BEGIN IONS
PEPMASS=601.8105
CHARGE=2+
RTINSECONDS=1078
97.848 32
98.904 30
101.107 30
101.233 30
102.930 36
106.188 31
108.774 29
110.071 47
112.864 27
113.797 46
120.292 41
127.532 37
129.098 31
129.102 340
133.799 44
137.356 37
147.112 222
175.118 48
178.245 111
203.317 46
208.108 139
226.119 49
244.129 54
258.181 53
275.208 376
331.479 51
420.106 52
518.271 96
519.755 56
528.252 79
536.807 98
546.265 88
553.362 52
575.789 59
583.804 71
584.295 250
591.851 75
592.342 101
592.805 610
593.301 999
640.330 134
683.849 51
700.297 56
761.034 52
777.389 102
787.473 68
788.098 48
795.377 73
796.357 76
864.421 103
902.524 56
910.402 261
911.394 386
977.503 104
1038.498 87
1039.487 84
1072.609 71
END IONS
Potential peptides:
  QPLSHSYDKK (confident)
Modified residues: none | Chemical formula: C53H83N15O17 | Monoisotopic mass: 1201.6091 Da | Mass error: -2.2 ppm | Bonds covered: 6 of 9 | Measured neutral mass: 1201.606 Da
Peak assignments:
593.301: prec-NH3++
592.805: prec-H2O++
911.394: b8-NH3+
275.208: y2+
129.102: y1-H2O+
910.402: b8-H2O+
147.112: y1+
208.108: b2-H2O+
640.330: y5+
977.503: y8+
864.421: y7+
777.389: y6+
546.265: b5-NH3+
1038.498: b9-H2O+
1039.487: b9-NH3+
796.357: b7-NH3+
795.377: b7-H2O+
519.755: b9-H2O++
244.129: DK internal
258.181: y2-NH3+
226.119: b2+
110.071: Imm-H
101.107: Imm-K

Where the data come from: Sampled organism(s): Prevotella intermedia ATCC 25611 = DSM 20706. Sample details: strain: ATCC 25611. The proteins were cleaved with trypsin. Instrument = Orbitrap Fusion Lumos.